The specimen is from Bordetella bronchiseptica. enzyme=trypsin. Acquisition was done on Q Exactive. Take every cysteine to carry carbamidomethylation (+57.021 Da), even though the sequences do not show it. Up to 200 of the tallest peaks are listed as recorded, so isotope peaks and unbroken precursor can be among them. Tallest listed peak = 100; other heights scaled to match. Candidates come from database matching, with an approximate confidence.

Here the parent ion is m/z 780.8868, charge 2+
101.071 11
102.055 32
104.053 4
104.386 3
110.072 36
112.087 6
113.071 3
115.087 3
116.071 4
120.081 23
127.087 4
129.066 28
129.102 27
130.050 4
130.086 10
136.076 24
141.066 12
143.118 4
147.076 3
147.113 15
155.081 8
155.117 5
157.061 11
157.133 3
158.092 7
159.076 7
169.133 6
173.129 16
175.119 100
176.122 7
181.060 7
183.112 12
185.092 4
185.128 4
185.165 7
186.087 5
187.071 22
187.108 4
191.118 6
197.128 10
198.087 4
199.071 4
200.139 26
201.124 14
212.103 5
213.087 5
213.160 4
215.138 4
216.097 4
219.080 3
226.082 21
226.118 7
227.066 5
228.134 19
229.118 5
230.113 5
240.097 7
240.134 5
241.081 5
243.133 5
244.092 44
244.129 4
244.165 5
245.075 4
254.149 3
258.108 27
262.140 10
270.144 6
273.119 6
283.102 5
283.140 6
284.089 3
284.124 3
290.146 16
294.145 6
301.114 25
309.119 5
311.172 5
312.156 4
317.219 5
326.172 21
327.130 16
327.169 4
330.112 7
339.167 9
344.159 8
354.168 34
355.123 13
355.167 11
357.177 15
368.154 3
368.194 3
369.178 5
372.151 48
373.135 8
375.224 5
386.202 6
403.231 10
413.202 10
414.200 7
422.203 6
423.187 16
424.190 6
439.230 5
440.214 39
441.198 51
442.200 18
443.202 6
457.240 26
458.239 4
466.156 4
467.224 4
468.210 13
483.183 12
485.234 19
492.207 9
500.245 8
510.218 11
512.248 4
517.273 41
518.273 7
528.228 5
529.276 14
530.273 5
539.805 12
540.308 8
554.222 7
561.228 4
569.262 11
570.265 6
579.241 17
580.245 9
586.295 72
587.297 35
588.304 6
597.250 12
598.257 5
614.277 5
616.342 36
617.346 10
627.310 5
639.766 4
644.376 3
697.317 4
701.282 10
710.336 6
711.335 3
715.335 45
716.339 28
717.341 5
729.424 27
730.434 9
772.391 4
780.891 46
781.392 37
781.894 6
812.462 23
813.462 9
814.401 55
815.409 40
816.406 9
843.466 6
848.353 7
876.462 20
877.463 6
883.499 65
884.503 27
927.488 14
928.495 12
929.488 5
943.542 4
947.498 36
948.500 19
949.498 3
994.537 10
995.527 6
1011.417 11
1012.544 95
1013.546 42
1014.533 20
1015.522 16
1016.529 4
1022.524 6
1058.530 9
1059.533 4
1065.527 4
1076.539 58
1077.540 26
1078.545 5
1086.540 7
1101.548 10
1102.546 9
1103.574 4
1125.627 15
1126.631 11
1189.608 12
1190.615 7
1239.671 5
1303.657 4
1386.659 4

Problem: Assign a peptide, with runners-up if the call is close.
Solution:
1. AGENIEAM(+15.99)IVNIDR	very strong

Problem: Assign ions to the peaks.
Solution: a2 = 101.071, E immonium = 102.055, M immonium = 104.053, R-17 immonium = 112.087, b2 = 129.066, y1-17 = 158.092, y1 = 175.119, y1+i = 176.122, a3 = 230.113, b3-18 = 240.097, b3 = 258.108, y2-17 = 273.119, int GEN-18 = 283.102, y2 = 290.146, int GEN = 301.114, int ENI-18 = 339.167, a4 = 344.159, b4-17 = 355.123, int ENI = 357.177, b4 = 372.151, y3-17 = 386.202, y3 = 403.231, int GENI = 414.200, a5 = 457.240, b5-18 = 467.224, b5-17 = 468.210, b5 = 485.234, y4-17 = 500.245, y4 = 517.273, y4+i = 518.273, b6-17 = 597.250, b6-17+i = 598.257, b6 = 614.277, y5 = 616.342, y5+i = 617.346, y6 = 729.424, y6+i = 730.434, precursor^2 = 780.891, precursor^2+i = 781.392, precursor^2+2i = 781.894, y7-64 = 812.462, y7-64+i = 813.462, y7 = 876.462, y7+i = 877.463, y8-64 = 883.499, y8-64+i = 884.503, y8 = 947.498, y8+i = 948.500, y8+2i = 949.498, y9-64 = 1012.544, y9-64+i = 1013.546, y9-18 = 1058.530, y9-18+i = 1059.533, y9 = 1076.539, y9+i = 1077.540, y9+2i = 1078.545, y10-64 = 1125.627, y10-64+i = 1126.631, y11-64 = 1239.671, y11 = 1303.657, b13 = 1386.659